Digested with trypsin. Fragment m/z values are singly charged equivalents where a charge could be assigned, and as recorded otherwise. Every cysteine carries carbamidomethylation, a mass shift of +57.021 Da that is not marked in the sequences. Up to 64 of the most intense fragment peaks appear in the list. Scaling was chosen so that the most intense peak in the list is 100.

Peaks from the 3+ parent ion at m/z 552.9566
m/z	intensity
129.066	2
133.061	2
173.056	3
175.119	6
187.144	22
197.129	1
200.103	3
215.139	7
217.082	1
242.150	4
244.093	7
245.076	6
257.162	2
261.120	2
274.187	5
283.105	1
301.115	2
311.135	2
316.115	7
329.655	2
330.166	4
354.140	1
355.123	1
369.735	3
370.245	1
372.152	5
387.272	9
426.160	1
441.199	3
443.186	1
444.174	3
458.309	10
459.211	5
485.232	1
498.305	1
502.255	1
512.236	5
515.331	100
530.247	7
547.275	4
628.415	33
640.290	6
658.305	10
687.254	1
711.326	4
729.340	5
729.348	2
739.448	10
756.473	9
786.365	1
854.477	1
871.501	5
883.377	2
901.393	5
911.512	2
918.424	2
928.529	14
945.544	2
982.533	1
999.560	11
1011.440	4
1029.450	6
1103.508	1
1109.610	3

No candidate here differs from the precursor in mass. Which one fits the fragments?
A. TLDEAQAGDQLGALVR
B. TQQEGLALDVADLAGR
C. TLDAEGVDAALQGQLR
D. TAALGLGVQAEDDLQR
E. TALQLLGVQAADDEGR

Answer: A
Matched b and y fragment ions: 19 for A, 1 for B, 4 for C, 1 for D and 1 for E.

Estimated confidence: firm, 99%
Explained peaks:
y1 175.119
y2 274.187
y3 387.272
y4 458.309
y5 515.331
y6 628.415
y7 756.473
y8 871.501
y9 928.529
y10 999.560
b2 215.139
b3 330.166
b4 459.211
b5 530.247
b6 658.305
b7 729.340
b8 786.365
b9 901.393
b10 1029.450
y2-NH3 257.162
y3-NH3 370.245
y5-NH3 498.305
y7-NH3 739.448
y8-NH3 854.477
y10-NH3 982.533
y11-H2O 1109.610
b2-H2O 197.129
b4-H2O 441.199
b5-H2O 512.236
b6-H2O 640.290
b7-H2O 711.326
b9-H2O 883.377
b10-H2O 1011.440
a2 187.144
a5 502.255
internal AG 129.066
internal GD 173.056
internal AQ 200.103
internal DE-CO 217.082
internal QL 242.150
internal DQ 244.093
internal DE 245.076
internal GDQ 301.115
internal DEA 316.115
internal QAGD 372.152
internal DEAQ 444.174